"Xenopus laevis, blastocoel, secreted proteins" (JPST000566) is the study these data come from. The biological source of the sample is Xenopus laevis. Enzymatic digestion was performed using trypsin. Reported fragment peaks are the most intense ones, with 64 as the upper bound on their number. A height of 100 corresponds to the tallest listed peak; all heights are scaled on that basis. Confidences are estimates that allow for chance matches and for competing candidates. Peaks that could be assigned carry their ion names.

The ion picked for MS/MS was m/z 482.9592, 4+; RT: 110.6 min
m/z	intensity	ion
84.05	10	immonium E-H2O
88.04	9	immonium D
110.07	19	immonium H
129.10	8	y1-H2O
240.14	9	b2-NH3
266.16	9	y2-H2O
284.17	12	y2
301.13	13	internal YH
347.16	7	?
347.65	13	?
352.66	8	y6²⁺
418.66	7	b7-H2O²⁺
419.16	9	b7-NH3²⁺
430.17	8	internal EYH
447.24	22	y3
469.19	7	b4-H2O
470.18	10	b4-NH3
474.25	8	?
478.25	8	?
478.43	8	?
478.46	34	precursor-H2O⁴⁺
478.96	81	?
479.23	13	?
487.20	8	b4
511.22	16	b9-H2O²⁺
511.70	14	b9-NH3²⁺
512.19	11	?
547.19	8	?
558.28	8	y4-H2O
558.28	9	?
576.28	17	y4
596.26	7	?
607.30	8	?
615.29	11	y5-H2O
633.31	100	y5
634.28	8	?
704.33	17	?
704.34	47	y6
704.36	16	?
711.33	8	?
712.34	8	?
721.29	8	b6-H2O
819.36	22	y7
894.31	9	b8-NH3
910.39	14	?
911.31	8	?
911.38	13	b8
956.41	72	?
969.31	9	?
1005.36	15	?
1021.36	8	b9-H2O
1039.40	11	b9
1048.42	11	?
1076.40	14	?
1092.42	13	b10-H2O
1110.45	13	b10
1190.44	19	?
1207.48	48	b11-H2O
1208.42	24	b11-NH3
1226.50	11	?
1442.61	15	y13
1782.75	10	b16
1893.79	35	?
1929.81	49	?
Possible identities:
* QKDDDHDGQADAGEYHK 99%
Mods: none
Formula: C78H113N25O33
Mass error: +7.5 ppm
Explained intensity: 55%
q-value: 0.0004
Protein's organism: Xenopus laevis
Residues whose order the peaks leave open: Q1-D4, D5-G8